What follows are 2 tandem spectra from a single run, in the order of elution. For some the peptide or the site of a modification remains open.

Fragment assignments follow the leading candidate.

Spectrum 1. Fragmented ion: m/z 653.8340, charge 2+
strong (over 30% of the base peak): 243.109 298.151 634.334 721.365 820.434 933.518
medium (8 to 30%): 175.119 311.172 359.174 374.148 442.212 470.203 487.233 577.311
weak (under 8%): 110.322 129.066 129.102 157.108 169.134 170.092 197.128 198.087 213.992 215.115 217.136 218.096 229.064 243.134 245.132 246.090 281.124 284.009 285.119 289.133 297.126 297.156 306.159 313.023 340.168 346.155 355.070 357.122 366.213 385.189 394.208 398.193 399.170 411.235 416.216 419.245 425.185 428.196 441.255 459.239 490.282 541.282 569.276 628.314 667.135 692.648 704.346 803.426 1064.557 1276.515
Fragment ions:
* 175.119 = y1 +R
* 306.159 = y2 +M
* 419.245 = y3 +I
* 490.282 = y4 +A
* 577.311 = y5 +S
* 634.334 = y6 +G
* 721.365 = y7 +S
* 820.434 = y8 +V
* 933.518 = y9 +I
* 1064.557 = y10 +M
* 129.066 = b2 +GA
* 243.109 = b3 +N
* 374.148 = b4 +M
* 487.233 = b5 +I
* 157.108 = y1-H2O
* 289.133 = y2-NH3
* 704.346 = y7-NH3
* 357.122 = b4-NH3
* 470.203 = b5-NH3
* 569.276 = b6-NH3
* 215.115 = a3
* 346.155 = a4
* 459.239 = a5
* 217.136 = internal-MI-CO
* 218.096 = internal-NM-CO
* 245.132 = internal-MI
* 246.090 = internal-NM
* 359.174 = internal-NMI
Interpretation: GANMIVSGSAIMR, 0.99
Taxon: Homo sapiens; Precursor neutral mass: 1305.653 Da

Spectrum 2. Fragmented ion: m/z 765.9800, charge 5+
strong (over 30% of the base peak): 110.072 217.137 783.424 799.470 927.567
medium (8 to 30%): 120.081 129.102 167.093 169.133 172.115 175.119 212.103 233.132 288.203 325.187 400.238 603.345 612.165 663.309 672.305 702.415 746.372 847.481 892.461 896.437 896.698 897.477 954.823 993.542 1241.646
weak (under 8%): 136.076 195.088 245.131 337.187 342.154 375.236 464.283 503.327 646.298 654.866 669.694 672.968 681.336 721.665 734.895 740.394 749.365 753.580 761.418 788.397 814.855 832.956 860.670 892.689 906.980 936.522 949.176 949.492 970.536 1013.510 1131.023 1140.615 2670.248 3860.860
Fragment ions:
* 175.119 = y1 +R
* 288.203 = y2 +L
* 375.236 = y3 +S
* 603.345 = y5 +VE
* 702.415 = y6 +V
* 799.470 = y7 +P
* 400.238 = y7^2+
* 936.522 = y8 +H
* 993.542 = y9 +G
* 1140.615 = y10 +F
* 1241.646 = y11 +T
* 734.895 = y13^2+ +NI
* 783.424 = y14^2+ +P
* 832.956 = y15^2+ +V
* 672.305 = b18^3+
* 1131.023 = b20^2+ +FV
* 897.477 = y16-H2O^2+
* 167.093 = internal-GH-CO
* 195.088 = internal-GH
* 212.103 = internal-PN
* 217.137 = internal-ML-CO
* 245.131 = internal-ML
* 325.187 = internal-PNI
* 342.154 = internal-GHF
* 110.072 = imm. H
* 120.081 = imm. F
* 136.076 = imm. Y
Interpretation: QMLDSGADYLHLDVM[Oxidation]DGHFVPNITFGHPVVESLR, 0.50; or QM[Oxidation]LDSGADYLHLDVMDGHFVPNITFGHPVVESLR, 0.40
The site of the modification is ambiguous.
Taxon: Homo sapiens; Precursor neutral mass: 3824.864 Da

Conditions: Material from Homo sapiens was analysed. Peptide fragmentation: HCD.